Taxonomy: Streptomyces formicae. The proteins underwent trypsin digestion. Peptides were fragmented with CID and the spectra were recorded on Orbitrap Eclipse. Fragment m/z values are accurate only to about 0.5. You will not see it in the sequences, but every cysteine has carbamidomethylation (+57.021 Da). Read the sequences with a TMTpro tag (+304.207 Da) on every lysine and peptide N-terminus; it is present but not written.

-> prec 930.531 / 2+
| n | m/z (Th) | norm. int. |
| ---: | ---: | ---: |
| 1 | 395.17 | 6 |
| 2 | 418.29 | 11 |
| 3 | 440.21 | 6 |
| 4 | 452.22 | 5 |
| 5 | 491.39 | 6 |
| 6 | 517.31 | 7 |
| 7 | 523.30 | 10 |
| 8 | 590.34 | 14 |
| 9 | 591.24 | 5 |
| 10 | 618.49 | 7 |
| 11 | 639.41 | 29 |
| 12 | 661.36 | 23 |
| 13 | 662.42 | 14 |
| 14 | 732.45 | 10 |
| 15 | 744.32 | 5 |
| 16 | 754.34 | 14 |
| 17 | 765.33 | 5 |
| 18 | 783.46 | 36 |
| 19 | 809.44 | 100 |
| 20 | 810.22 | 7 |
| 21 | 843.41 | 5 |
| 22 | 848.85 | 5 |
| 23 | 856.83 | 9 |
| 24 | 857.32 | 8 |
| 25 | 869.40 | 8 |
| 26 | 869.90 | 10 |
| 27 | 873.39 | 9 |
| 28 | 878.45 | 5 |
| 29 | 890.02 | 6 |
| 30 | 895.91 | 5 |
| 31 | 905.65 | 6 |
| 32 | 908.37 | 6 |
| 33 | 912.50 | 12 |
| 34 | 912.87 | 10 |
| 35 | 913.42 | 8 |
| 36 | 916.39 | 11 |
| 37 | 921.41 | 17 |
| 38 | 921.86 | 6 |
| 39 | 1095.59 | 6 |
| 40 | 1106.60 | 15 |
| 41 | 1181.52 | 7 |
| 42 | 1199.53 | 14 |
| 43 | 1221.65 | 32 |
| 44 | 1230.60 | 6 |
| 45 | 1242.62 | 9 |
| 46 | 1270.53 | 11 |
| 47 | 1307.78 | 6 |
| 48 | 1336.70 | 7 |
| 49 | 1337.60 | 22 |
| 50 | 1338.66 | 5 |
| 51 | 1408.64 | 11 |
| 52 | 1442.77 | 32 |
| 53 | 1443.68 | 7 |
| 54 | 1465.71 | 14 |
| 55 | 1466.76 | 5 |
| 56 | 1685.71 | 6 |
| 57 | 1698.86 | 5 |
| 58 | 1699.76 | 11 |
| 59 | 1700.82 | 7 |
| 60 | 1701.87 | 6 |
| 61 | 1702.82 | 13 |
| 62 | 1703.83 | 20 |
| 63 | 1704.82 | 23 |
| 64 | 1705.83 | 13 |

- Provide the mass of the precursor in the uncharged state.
  Using (m/z − 1.00728) × 2, the mass is 1859.047 Da.

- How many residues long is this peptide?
  Residues: 13.

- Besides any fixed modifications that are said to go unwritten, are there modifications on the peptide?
  No modifications to list.

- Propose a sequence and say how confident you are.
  {"ITVFLLDDHEVVR": "99%"}

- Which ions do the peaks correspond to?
  418.29 is b1, 491.39 is a2, 590.34 is a3, 618.49 is b3, 639.41 is y5, 754.34 is y6, 765.33 is b4, 869.40 is y7, 878.45 is b5, 921.41 is p-H2O++, 1095.59 is y9, 1106.60 is b7, 1221.65 is b8, 1242.62 is y10, 1442.77 is y12, 1443.68 is y12 isotope

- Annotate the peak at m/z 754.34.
  That's y6 at m/z 754.34, in other words the last 6 residues (DHEVVR), charge 1+.

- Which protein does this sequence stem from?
  Response regulator transcription factor (J4032_00490, A0ABY3WC91), residues 7 to 19.

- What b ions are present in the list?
  b1, b3, b4, b5, b7 and b8.